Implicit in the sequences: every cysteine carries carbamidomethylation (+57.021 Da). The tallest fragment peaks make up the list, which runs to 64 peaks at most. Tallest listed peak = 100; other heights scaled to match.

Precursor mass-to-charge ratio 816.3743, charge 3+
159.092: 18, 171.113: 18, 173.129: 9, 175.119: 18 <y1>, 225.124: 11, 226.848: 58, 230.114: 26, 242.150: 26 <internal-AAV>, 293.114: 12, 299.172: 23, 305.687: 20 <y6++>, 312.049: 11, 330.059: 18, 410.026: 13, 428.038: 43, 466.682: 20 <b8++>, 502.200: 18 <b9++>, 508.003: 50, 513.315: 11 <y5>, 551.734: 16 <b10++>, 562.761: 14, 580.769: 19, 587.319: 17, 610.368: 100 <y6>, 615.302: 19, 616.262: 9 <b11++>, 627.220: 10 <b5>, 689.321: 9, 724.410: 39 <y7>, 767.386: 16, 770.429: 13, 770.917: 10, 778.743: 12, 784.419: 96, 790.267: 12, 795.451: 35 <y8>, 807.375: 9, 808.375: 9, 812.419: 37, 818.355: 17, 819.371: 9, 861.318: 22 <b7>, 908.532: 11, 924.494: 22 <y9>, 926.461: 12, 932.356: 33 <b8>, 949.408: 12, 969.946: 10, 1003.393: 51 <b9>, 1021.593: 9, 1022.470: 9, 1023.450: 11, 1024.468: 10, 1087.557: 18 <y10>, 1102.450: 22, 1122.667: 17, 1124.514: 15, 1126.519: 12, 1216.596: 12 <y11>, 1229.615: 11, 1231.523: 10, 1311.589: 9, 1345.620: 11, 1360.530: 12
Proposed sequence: CHEEAYAAAVEEYEANPPAVAR
Match confidence: 0.99
Modified residues: only the fixed ones; Theoretical neutral mass: 2446.0859 Da; Mass error: +6.2 ppm; Cleavages seen: 13 of 21; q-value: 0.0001

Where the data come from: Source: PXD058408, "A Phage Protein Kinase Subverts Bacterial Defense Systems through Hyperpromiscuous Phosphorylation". Biological source: Escherichia coli. The study asks how the T7 phage kinase (T7K, gene 0.7) counteracts bacterial defences, using phosphoproteomics of E. coli infected with wild-type T7 and kinase mutants, other phages, or carrying defence systems. The design includes uninfected controls, kinase knockout and catalytic-dead T7 mutants, time courses, and three biological replicates per infection state. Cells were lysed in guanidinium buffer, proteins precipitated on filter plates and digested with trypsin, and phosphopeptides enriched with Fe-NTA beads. Sample conditions: material: cells. The protease here was trypsin. Ions fragmented via HCD.